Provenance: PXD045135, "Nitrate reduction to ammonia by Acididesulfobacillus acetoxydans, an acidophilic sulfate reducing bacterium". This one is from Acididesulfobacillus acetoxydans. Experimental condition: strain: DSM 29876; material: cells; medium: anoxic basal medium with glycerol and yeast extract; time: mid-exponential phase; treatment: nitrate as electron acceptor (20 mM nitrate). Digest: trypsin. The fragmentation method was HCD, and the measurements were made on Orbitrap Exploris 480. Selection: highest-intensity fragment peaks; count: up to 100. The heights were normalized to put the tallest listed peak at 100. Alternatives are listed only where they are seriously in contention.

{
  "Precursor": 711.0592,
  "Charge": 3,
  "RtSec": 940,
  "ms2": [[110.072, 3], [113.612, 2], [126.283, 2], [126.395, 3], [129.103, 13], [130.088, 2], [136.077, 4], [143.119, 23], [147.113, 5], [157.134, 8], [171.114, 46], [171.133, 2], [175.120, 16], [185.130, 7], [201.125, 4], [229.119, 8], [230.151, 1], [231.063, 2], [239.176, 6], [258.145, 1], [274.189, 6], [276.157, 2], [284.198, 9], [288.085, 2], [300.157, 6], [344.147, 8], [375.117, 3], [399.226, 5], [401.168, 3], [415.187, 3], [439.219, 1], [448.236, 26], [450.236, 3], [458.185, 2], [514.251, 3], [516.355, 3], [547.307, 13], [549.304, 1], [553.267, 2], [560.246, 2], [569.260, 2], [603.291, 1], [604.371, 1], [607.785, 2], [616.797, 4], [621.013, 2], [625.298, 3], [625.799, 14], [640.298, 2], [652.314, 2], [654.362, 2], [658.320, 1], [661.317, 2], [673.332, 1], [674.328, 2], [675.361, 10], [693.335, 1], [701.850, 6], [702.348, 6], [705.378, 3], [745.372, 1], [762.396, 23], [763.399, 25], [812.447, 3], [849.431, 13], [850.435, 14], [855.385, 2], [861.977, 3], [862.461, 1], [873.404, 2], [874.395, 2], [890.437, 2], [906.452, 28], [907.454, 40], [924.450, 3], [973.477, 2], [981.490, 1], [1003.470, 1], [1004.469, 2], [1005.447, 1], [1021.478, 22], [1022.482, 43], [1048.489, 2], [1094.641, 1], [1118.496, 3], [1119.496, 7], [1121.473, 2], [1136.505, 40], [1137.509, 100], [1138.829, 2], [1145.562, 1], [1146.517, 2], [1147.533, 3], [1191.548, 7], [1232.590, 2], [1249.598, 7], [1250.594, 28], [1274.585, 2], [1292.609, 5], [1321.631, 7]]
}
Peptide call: VATHVTEADIAEQHIGIAKK - 0.90
Modifications: none
Calculated monoisotopic mass: 2130.1433 Da
Error: +5.8 ppm
Intensity explained: 18%
Bonds covered: 7 of 19
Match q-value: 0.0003
Protein: 4-hydroxy-2-oxovalerate aldolase (DEACI_1575, A0A8S0WFD0)
Organism: Acididesulfobacillus acetoxydans
Assignments: 110.072 (immonium H), 129.103 (y1-18), 130.088 (y1-17), 143.119 (a2), 147.113 (y1), 171.114 (b2), 516.355 (y5), 604.371 (y11^2), 654.362 (y18^3), 674.328 (b13-18^2), 705.378 (parent-17^3), 812.447 (y15^2), 861.977 (y16^2), 906.452 (b9-18), 924.450 (b9), 1094.641 (y10)